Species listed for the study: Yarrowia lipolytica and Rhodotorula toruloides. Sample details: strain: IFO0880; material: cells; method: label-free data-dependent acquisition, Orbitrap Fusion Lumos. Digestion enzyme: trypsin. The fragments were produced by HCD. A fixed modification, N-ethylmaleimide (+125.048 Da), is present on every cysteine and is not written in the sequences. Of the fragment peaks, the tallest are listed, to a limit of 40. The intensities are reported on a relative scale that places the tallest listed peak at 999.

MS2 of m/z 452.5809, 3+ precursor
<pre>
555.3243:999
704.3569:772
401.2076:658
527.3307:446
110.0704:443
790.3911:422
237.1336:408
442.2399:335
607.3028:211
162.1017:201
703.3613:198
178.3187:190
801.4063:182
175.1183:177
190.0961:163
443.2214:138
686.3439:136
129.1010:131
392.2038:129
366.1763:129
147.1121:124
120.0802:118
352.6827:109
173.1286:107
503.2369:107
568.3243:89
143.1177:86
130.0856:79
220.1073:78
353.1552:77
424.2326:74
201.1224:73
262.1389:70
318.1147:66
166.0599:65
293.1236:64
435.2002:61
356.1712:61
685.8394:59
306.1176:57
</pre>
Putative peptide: RPSTLPPSSASGAK (confidence 0.90)
PTMs: none; Molecular formula: C57H98N18O20; Calculated mass: 1354.7205 Da; Intensity explained: 60%; Cleavages seen: 5 of 13; Organism: Rhodotorula toruloides; Residues whose order the peaks leave open: R1-T4, S8-A13
What each peak is: 147.1121 (y1); 607.3028 (y7); 704.3569 (y8); 352.6827 (y8²⁺); 801.4063 (y9); 401.2076 (y9²⁺); 442.2399 (b4); 555.3243 (b5); 129.1010 (y1-H2O); 130.0856 (y1-NH3); 201.1224 (y2-NH3); 686.3439 (y8-H2O); 392.2038 (y9-H2O²⁺); 237.1336 (b2-NH3); 424.2326 (b4-H2O); 527.3307 (a5)